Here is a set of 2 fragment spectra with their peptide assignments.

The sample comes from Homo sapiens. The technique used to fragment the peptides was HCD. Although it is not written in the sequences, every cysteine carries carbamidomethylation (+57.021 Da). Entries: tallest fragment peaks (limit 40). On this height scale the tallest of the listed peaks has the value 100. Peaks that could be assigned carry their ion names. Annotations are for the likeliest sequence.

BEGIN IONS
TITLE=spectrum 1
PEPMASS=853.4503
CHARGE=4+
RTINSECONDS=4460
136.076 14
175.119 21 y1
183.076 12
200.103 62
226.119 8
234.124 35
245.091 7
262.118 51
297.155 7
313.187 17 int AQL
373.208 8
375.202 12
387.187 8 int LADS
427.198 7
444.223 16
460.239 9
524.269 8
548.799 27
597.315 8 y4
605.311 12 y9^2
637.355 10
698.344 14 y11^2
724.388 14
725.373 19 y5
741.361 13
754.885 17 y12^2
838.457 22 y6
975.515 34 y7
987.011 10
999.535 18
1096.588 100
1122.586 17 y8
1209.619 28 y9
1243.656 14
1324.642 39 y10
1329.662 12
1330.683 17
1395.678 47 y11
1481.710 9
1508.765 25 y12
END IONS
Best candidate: RRNALHERAMRRRAQLADSFHLQQFFR, fairly high, 90%
Molecular formula: C147H236N56O37S
Precursor error: -9.0 ppm
Protein: Spectrin alpha chain, non-erythrocytic 1 (SPTAN1, Q13813)
Residues: 554-580
Species: Homo sapiens
Observed mass: 3409.772 Da

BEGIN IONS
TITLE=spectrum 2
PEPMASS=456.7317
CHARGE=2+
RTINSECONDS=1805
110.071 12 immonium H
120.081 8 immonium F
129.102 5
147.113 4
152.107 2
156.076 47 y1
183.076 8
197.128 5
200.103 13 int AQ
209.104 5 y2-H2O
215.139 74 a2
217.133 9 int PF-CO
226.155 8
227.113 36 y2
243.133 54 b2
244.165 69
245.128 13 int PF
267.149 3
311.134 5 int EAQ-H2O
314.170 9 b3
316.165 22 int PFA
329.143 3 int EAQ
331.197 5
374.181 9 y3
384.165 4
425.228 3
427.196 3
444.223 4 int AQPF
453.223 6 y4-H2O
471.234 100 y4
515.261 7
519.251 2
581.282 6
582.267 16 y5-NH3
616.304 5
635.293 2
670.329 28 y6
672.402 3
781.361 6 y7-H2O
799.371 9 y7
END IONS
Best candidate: LEAQPFAH, high, 99%
Molecular formula: C42H61N11O12
Precursor error: -1.4 ppm
Protein: Tumor necrosis factor ligand superfamily member 11 (TNFSF11, O14788)
Residues: 160-167
Species: Homo sapiens
Observed mass: 911.449 Da